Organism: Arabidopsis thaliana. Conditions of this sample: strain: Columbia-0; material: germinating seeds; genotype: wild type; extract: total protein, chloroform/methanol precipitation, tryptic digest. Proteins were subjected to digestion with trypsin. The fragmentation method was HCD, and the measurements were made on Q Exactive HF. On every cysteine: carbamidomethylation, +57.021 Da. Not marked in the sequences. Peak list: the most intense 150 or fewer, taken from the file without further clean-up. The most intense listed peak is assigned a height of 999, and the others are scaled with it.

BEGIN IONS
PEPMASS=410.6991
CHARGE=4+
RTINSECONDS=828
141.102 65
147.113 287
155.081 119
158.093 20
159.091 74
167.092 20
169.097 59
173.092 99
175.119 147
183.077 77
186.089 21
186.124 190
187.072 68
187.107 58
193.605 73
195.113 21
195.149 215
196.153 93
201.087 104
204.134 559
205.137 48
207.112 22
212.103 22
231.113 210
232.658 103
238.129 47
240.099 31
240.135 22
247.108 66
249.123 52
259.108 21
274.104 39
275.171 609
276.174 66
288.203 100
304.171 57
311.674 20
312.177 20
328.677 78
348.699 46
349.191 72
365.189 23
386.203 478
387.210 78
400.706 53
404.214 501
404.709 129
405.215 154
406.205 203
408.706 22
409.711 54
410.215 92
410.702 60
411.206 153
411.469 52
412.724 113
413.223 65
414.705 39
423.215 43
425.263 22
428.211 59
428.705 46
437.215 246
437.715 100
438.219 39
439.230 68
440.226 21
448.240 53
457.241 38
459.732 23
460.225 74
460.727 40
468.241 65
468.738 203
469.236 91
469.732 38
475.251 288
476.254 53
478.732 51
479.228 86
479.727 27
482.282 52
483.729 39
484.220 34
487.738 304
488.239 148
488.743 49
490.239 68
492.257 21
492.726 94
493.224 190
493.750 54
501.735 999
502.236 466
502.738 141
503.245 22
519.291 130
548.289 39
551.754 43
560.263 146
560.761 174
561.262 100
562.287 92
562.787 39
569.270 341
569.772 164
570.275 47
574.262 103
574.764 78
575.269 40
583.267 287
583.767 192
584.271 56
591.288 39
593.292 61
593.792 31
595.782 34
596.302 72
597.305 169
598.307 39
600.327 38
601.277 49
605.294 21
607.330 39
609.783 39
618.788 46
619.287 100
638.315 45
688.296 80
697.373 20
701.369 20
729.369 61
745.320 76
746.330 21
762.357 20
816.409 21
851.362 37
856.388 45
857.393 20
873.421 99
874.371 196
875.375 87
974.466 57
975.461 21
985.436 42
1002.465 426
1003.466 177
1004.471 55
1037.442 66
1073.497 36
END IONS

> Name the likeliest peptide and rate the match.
{"KWREESGEYAEAGK": 0.99}

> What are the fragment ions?
147.11 y1 +K
204.13 y2 +G
275.17 y3 +A
404.21 y4 +E
475.25 y5 +A
238.13 y5++
638.32 y6 +Y
158.09 b2++ +KW
600.33 b4 +RE
729.37 b5 +E
365.19 b5++
816.41 b6 +S
408.71 b6++
873.42 b7 +G
437.22 b7++
1002.47 b8 +E
501.74 b8++
583.27 b9++ +Y
618.79 b10++ +A
186.12 y2-H2O
187.11 y2-NH3
386.20 y4-H2O
193.61 y4-H2O++
457.24 y5-H2O
856.39 b7-NH3
428.21 b7-H2O++
428.71 b7-NH3++
985.44 b8-NH3
492.73 b8-H2O++
493.22 b8-NH3++
574.26 b9-H2O++
609.78 b10-H2O++
701.37 a5
974.47 a8
173.09 internal AE-CO
183.08 internal AE-H2O
187.07 internal GE
201.09 internal AE
274.10 internal ESG
601.28 internal WREE
159.09 immonium W
205.14 y2 iso1
276.17 y3 iso1
387.21 y4-H2O iso1
405.22 y4 iso1
437.72 b7++ iso1
438.22 b7++ iso2
476.25 y5 iso1
502.24 b8++ iso1
502.74 b8++ iso2
574.76 b9-H2O++ iso1
575.27 b9-H2O++ iso2
583.77 b9++ iso1
584.27 b9++ iso2
857.39 b7-NH3 iso1
975.46 a8 iso1
1003.47 b8 iso1
1004.47 b8 iso2
Further peaks fit a co-eluting peptide: FRGEEKAPAHLGSSR, charge 4, m/z 411.22; its peaks: y1 175.12, y4 406.21, b4 490.24, y5 519.29, b5 619.29